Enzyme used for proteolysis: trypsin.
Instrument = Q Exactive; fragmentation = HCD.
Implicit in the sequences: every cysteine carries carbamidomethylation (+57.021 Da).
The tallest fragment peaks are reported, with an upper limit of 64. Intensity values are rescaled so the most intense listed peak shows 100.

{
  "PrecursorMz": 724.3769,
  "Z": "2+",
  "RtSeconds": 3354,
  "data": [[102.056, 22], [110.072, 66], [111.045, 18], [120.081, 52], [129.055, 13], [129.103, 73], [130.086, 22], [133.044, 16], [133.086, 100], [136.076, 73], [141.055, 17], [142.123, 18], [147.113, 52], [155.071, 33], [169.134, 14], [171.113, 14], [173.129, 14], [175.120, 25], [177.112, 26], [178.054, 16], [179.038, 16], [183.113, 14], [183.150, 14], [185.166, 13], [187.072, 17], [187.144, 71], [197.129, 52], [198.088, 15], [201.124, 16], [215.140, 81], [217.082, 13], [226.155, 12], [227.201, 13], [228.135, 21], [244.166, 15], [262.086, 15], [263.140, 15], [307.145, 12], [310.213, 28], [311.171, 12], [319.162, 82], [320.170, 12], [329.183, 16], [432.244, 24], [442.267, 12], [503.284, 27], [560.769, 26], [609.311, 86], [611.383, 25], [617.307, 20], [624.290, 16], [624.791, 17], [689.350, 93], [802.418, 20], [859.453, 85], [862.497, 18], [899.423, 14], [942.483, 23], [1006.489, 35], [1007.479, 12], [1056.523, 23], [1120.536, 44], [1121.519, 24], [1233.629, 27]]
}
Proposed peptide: ITLNM(+15.99)GLGEAIGDK
Match confidence: 0.99
Modifications: oxidation on M5
Formula: C61H106N16O22S
Bonds covered: 9 of 13
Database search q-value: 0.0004
Neutral mass: 1446.739 Da
Identified fragments: 102.056 (imm. E), 129.103 (y1-H2O), 130.086 (y1-NH3), 147.113 (y1), 171.113 (internal-GL), 187.072 (internal-GE), 187.144 (a2), 197.129 (b2-H2O), 215.140 (b2), 228.135 (internal-LN), 262.086 (internal-NM(+15.99)), 310.213 (b3-H2O), 311.171 (internal-TLN-H2O), 319.162 (y3), 329.183 (internal-TLN), 432.244 (y4), 442.267 (b4), 503.284 (y5), 560.769 (y11(2+)), 617.307 (y12(2+)), 689.350 (y7), 859.453 (y9), 1006.489 (y10), 1120.536 (y11)